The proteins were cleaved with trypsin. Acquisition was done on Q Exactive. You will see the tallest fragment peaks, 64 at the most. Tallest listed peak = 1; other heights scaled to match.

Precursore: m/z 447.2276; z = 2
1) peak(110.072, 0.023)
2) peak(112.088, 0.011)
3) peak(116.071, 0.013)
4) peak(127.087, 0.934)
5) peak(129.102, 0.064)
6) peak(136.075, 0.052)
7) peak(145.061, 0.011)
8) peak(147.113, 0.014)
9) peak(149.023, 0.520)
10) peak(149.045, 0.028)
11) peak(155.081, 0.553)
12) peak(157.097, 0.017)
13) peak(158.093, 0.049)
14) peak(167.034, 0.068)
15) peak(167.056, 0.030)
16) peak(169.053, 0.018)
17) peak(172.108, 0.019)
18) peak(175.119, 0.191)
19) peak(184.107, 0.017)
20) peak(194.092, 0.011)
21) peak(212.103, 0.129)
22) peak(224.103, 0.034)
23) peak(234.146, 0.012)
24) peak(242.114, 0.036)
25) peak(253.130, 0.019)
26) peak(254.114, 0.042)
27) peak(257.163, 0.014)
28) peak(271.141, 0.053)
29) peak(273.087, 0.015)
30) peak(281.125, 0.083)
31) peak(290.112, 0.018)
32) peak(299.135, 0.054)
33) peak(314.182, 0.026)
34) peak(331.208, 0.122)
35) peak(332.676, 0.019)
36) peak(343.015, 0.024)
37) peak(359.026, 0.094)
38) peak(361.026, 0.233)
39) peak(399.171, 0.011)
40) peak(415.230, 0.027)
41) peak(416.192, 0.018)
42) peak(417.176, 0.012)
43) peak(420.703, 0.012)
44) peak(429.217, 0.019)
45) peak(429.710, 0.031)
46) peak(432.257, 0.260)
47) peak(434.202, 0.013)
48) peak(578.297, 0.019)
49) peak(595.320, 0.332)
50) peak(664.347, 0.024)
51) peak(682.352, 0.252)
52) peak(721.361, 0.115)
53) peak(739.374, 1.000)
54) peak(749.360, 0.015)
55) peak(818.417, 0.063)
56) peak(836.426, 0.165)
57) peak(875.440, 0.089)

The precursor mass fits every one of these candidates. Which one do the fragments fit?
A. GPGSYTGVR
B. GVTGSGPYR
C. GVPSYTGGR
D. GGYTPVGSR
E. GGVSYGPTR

A. Matched b and y ion counts: 10 for A, 3 for B, 3 for C, 2 for D and 2 for E.

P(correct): 99%
Fragment annotation: 739.37 = y_7, 127.09 = a_2, 155.08 = b_2, 595.32 = y_5, 432.26 = y_4, 682.35 = y_6, 175.12 = y_1, 836.43 = y_8, 212.10 = b_3, 331.21 = y_3, 721.36 = y_7-H2O, 281.13 = b_4-H2O, 129.10 = internal-GV-CO, 818.42 = y_8-H2O, 299.14 = b_4, 271.14 = a_4, 136.08 = Y immonium, 158.09 = y_1-NH3, 242.11 = internal-PGS, 224.10 = internal-PGS-H2O, 415.23 = y_4-NH3, 314.18 = y_3-NH3, 664.35 = y_6-H2O, 332.68 = y_6-H2O(2+), 578.30 = y_5-NH3, 184.11 = a_3, 157.10 = internal-GV, 257.16 = y_2-NH3, 194.09 = b_3-H2O, 145.06 = internal-GS, 112.09 = R-NH3 immonium